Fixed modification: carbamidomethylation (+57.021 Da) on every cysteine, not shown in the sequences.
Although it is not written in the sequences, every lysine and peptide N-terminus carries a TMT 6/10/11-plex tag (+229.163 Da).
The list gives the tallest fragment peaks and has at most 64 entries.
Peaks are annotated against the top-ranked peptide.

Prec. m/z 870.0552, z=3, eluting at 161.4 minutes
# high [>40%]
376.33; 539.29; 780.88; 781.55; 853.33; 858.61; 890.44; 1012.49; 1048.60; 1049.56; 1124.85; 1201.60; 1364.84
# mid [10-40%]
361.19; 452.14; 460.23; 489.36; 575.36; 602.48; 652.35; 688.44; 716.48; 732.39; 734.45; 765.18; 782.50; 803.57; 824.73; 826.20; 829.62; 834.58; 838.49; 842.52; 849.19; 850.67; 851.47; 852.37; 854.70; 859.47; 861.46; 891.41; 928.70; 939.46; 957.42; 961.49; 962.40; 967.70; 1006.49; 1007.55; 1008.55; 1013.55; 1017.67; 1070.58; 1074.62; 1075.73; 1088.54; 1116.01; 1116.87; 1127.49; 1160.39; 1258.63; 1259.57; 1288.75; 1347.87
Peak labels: {"y3 +ADR": 361.19, "y4 +V": 460.23, "y5 +D": 575.36, "y6 +L": 688.44, "y7 +D": 803.57, "y8 +S": 890.44, "y9 +A": 961.49, "y10 +S": 1048.60, "b7": 1012.49, "b8 +D": 1127.49, "b9 +M": 1258.63, "b12++ +GNM": 780.88, "b13++ +S": 824.73, "b17++": 1017.67, "b19++ +DV": 1124.85, "b15-H3PO4++": 854.70, "b17-H2O++": 1008.55, "b19-H3PO4++": 1075.73, "y8 isotope": 891.41, "y9 isotope": 962.40, "b7 isotope": 1013.55}
Leading candidate: SQSSS(ph)LLDMGNMSASDLDVADR
Certainty: long shot
Alternatives: SQS(ph)SSLLDMGNMSASDLDVADR, long shot; SQSS(ph)SLLDMGNMSASDLDVADR, long shot; S(ph)QSSSLLDMGNMSASDLDVADR, long shot
Localization is not certain.
From protein: Exocyst complex component 1 (EXOC1, Q9NV70)

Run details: The sample was taken from Homo sapiens. Conditions of this sample: run type: fraction series; strain: Jurkat; material: cells; health: T-cell acute lymphoblastic leukemia cell line; time: 4 hours; tmt channels: vehicle (DMSO) x3, ALV1 1 µM, ALV2 1 µM; fraction: 8. The peptides result from digestion with trypsin. Which instrument and fragmentation? Orbitrap Fusion Lumos and CID. Low-resolution MS/MS; allow 0.5 m/z on fragment masses.